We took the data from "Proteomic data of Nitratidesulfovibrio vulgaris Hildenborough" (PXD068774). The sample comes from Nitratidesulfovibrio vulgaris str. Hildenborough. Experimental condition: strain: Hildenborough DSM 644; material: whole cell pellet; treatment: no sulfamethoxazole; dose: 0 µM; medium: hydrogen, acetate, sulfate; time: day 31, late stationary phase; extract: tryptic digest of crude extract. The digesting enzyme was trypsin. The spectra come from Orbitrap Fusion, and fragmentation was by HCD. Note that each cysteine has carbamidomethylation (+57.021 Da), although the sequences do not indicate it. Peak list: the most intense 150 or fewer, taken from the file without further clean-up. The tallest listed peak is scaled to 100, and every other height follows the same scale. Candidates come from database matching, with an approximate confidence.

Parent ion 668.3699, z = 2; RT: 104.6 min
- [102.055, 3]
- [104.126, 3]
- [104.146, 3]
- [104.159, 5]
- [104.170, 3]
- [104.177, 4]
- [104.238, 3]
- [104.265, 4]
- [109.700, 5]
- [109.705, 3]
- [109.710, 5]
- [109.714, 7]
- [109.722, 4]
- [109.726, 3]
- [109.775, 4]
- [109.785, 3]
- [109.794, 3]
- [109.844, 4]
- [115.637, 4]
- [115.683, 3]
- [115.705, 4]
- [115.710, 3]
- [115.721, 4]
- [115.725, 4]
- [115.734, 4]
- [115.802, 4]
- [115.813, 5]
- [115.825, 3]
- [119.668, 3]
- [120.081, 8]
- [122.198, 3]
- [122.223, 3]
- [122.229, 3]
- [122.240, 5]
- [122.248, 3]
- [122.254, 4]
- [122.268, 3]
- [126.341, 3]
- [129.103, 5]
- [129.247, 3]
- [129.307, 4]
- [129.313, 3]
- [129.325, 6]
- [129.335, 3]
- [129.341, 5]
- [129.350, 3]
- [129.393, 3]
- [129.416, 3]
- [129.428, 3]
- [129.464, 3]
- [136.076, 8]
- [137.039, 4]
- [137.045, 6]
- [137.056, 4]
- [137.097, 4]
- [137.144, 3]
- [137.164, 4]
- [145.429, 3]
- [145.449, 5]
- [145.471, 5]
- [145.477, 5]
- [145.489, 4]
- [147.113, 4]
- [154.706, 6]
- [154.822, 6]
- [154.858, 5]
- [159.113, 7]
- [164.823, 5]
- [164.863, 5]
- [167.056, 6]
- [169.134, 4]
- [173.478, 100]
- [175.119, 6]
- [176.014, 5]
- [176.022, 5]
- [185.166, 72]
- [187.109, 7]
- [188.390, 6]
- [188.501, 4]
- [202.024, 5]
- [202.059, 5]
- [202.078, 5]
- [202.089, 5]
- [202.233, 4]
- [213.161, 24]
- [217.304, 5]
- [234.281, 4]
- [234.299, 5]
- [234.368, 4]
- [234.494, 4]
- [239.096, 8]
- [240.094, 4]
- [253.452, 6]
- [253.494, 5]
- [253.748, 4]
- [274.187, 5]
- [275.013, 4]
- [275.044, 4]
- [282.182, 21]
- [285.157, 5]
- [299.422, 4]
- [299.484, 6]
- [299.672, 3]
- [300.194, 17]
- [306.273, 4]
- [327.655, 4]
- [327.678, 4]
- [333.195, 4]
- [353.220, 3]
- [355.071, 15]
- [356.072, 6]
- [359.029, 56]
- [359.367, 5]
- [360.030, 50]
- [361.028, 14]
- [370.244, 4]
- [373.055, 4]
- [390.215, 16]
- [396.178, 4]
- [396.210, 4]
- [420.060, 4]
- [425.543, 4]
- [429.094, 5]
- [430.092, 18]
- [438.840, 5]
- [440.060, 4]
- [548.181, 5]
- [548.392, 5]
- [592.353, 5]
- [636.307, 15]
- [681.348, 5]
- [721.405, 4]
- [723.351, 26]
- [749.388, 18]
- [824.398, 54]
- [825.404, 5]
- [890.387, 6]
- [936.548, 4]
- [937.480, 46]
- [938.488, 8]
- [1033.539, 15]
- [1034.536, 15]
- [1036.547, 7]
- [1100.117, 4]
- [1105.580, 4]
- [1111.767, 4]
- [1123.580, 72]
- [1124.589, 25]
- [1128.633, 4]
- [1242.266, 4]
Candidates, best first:
1. LVSVLTGFEGWK (confident, 99%)
Modifications: none | Chemical formula: C64H98N14O17 | Monoisotopic mass: 1334.7234 Da | Precursor error: +1.4 ppm | Share of listed intensity explained: 34% | Cleavages seen: 8 of 11 | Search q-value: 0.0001 | Protein: Methyl-accepting chemotaxis protein (DVU_1857, Q72AY3) | Taxon: Nitratidesulfovibrio vulgaris
Ions assigned:
- imm(E), 102.055
- imm(F), 120.081
- y1-H2O, 129.103
- y1, 147.113
- a2, 185.166
- b2, 213.161
- b3-H2O, 282.182
- b3, 300.194
- y2, 333.195
- y3, 390.215
- y6, 723.351
- y7, 824.398
- y7 13C, 825.404
- y8, 937.480
- y8 13C, 938.488
- y9, 1036.547
- y10-H2O, 1105.580
- y10, 1123.580
- y10 13C, 1124.589